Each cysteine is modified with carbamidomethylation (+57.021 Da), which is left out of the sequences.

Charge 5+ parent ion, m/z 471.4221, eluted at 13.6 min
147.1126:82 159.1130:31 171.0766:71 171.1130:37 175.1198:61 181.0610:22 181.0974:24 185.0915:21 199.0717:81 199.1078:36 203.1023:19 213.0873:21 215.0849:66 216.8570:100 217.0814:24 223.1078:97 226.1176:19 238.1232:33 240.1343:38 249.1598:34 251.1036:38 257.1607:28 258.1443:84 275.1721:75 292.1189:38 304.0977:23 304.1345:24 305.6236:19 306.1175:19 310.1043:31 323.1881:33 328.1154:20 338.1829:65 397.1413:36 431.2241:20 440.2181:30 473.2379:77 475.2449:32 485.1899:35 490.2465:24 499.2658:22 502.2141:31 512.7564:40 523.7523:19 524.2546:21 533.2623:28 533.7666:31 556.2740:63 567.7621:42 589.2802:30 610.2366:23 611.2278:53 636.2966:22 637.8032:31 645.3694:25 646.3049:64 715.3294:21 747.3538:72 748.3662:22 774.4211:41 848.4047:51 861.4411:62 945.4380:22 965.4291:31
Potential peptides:
- KEEDSHTTLHETPTTGNHYR [very strong]
Modified residues: none; Monoisotopic mass: 2352.0731 Da; Explained intensity: 30%; From protein: Phospholipid phosphatase 1 (PLPP1, A0AAA9STE8); Protein positions: 262-281; Measured neutral mass: 2352.074 Da
Peak assignments:
175.1198  y1
338.1829  y2
475.2449  y3
238.1232  y3^2
589.2802  y4
646.3049  y5
747.3538  y6
848.4047  y7
945.4380  y8
473.2379  y8^2
523.7523  y9^2
258.1443  b2
502.2141  b4
240.1343  b2-18
185.0915  b3-18^2
485.1899  b4-17
524.2546  y9^2 isotope

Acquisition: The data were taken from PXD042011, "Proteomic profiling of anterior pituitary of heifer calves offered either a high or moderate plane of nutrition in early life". Organism: Bos taurus. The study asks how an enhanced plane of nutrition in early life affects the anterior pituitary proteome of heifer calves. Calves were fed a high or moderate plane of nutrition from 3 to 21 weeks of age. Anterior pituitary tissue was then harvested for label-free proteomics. Protease for the digest: trypsin. For these measurements the instrument was Q Exactive HF and fragmentation was done by HCD.